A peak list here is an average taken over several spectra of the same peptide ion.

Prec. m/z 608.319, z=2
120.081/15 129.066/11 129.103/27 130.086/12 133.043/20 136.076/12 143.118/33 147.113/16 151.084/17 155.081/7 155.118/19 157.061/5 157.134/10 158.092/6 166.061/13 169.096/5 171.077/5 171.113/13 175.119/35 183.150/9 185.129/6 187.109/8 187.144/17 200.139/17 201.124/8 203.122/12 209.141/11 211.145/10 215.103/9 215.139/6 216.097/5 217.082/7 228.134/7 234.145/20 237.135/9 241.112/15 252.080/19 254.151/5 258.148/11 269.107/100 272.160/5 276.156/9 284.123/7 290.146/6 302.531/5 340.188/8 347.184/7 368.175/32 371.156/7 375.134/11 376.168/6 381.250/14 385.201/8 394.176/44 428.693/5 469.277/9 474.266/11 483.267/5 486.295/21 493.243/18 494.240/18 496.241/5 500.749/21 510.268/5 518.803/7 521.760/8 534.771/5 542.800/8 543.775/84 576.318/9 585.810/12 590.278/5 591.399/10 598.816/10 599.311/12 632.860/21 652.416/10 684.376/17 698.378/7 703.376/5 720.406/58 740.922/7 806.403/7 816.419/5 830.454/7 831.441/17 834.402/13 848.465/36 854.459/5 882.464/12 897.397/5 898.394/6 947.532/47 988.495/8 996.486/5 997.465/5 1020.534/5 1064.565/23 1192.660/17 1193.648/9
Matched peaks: {"y1": 175.119, "y4": 510.268, "y6": 720.406, "y7": 848.465, "y8": 947.532, "y8++": 474.266, "y9++": 542.800, "b2": 269.107, "b3": 368.175, "y1-NH3": 158.092, "y4-NH3": 493.243, "y6-NH3": 703.376, "y7-H2O": 830.454, "y7-NH3": 831.441, "a2": 241.112, "prec-H2O++": 599.311, "immonium F": 120.081}
Top candidate: MHVQPISTFR [very strong, 99%]
Modified residues: none | Monoisotopic mass: 1214.6230 Da | Bonds covered: 6 of 9 | Order not shown by the fragments: P5-I6, S7-F9

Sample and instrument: Sampled organism(s): Escherichia coli. For these spectra the fragmentation method was HCD.